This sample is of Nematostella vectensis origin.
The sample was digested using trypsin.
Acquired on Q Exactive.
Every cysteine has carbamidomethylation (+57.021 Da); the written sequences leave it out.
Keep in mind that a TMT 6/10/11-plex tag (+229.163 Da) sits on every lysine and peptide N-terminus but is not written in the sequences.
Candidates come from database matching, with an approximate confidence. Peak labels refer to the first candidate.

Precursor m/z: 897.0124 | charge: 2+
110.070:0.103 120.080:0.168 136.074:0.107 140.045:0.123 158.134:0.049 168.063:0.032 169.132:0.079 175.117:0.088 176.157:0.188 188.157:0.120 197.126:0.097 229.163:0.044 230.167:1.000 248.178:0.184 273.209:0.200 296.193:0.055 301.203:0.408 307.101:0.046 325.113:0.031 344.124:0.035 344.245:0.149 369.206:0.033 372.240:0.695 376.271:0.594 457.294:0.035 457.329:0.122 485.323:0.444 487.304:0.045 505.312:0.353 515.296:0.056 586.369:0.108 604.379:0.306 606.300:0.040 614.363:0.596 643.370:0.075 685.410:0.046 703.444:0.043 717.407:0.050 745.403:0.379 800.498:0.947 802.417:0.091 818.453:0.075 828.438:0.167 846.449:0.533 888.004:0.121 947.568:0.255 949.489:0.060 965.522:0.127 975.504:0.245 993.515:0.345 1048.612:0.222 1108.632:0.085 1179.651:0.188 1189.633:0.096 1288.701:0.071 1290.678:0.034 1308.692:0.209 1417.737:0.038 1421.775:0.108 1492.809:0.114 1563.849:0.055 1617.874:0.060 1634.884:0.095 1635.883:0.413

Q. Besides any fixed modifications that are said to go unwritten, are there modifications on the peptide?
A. No, none to report.

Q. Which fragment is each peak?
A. 376.271 -> y1, 505.312 -> y2, 604.379 -> y3, 703.444 -> y4, 800.498 -> y5, 947.568 -> y6, 1048.612 -> y7, 1179.651 -> y8, 1308.692 -> y9, 1421.775 -> y10, 1492.809 -> y11, 301.203 -> b1, 372.240 -> b2, 485.323 -> b3, 614.363 -> b4, 745.403 -> b5, 846.449 -> b6, 993.515 -> b7, 1189.633 -> b9, 1288.701 -> b10, 1417.737 -> b11, 487.304 -> y2-H2O, 586.369 -> y3-H2O, 1290.678 -> y9-H2O, 828.438 -> b6-H2O, 975.504 -> b7-H2O, 273.209 -> a1, 344.245 -> a2, 457.329 -> a3, 717.407 -> a5, 818.453 -> a6, 965.522 -> a7, 888.004 -> precursor-H2O^2, 169.132 -> int(PV-CO), 197.126 -> int(PV), 296.193 -> int(PVV), 120.080 -> F immonium, 230.167 -> cleaved tag

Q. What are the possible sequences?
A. AAIEMTFPVVEK (confidence 0.99)

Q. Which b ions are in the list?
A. b1, b2, b3, b4, b5, b6, b7, b9, b10 and b11.

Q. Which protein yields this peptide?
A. DUF4062 domain-containing protein (NEMVEDRAFT_v1g110663, A7SA50), residues 252 to 263.

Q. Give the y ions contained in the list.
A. y1, y2, y3, y4, y5, y6, y7, y8, y9, y10 and y11.

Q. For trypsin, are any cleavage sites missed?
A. Count: 0.